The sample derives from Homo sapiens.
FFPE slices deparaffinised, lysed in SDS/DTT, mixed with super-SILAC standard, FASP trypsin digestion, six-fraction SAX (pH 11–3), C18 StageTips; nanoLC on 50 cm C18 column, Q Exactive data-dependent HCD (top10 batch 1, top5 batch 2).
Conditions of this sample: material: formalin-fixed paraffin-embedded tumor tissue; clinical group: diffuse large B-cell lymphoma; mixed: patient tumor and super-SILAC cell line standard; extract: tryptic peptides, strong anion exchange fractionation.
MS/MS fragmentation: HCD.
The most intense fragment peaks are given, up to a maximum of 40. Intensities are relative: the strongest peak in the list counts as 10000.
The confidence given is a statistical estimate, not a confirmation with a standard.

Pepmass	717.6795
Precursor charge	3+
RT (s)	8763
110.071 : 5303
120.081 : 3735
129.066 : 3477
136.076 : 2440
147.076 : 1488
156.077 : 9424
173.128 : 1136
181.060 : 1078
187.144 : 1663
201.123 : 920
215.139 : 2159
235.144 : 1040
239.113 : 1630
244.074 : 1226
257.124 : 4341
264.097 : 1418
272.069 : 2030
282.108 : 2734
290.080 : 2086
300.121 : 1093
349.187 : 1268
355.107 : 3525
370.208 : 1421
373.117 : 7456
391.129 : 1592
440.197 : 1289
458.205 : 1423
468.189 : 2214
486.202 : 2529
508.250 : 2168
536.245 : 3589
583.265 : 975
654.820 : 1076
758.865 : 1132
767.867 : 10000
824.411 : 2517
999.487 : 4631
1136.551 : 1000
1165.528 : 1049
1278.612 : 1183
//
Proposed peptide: EC[Carbamidomethyl]TLLPETAHPDAAFQLTH
Match confidence: 99%
Lower-ranked matches: nothing close
Error: +3.0 ppm | Intensity explained: 71% | Protein's organism: Homo sapiens
Fragment annotation: 110.07 (immonium H), 120.08 (immonium F), 129.07 (y2^2), 156.08 (y1), 187.14 (internal-TL-CO), 215.14 (internal-TL), 239.11 (y2-H2O), 257.12 (y2), 272.07 (b2-H2O), 290.08 (b2), 370.21 (y3), 373.12 (b3-H2O), 391.13 (b3), 486.20 (b4-H2O), 536.25 (internal-PETAH), 654.82 (y12^2), 758.87 (y14-H2O^2), 767.87 (y14^2), 824.41 (y15^2), 999.49 (y9), 1136.55 (y10)